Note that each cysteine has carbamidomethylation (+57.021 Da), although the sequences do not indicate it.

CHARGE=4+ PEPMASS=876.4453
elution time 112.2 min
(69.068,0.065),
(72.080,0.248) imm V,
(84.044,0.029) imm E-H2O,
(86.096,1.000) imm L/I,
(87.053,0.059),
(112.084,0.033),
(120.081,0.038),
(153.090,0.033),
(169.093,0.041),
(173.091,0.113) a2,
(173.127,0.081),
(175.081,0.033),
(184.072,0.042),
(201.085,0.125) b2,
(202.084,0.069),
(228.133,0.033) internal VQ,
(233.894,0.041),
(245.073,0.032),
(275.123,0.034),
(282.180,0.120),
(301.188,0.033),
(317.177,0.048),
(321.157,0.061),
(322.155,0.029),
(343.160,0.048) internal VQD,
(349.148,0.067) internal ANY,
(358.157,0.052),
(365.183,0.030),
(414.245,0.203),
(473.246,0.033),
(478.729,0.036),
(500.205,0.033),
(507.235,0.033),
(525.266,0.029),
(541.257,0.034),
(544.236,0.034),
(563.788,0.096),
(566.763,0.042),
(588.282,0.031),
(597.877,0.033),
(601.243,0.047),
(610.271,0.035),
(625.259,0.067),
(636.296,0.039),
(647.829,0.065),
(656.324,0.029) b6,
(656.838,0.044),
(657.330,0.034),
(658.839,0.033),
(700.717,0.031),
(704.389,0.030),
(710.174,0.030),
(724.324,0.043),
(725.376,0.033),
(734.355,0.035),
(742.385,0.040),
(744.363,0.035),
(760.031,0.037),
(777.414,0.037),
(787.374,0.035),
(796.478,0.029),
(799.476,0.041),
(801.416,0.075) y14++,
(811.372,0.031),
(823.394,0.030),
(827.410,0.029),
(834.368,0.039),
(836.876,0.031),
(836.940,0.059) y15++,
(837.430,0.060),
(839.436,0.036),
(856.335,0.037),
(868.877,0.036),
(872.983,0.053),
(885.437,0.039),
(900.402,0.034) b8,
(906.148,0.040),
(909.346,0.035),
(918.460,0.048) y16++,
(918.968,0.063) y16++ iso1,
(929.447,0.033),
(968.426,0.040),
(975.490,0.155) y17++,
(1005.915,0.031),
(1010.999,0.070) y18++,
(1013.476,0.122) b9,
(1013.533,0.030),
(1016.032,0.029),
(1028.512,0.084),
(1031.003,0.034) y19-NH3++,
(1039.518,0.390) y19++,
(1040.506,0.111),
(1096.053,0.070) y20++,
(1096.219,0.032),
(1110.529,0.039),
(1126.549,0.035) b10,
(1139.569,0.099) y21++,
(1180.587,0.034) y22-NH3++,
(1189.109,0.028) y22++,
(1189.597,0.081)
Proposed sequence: AEVQDIDEIIVSLGANYAAEQDQTTAIEALRR (90%)
Matched intensity: 47% | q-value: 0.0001 | Taxon: Haloferax mediterranei | Observed mass: 3501.752 Da | Order not fixed by the main ion series: A1-E2, V3-I6, D7-E8, A19-R32

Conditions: Taxon: Haloferax mediterranei ATCC 33500. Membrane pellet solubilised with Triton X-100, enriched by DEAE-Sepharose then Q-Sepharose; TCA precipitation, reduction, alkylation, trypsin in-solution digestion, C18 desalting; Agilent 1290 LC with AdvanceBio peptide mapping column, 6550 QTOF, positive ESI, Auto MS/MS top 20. Sample details: strain: R-4 (ATCC 33500); material: membrane fraction (detergent micelles); genotype: wild type; treatment: anaerobic with 50 mM nitrate (denitrifying); time: 6 days anaerobic incubation; medium: 20% salt water with 0.5% yeast extract; extract: Triton X-100 solubilised membrane proteins; method: reversed-phase peptide LC, positive ESI QTOF, Auto MS/MS. The peptides come from proteins digested with trypsin. MS2 fragmentation method: CID.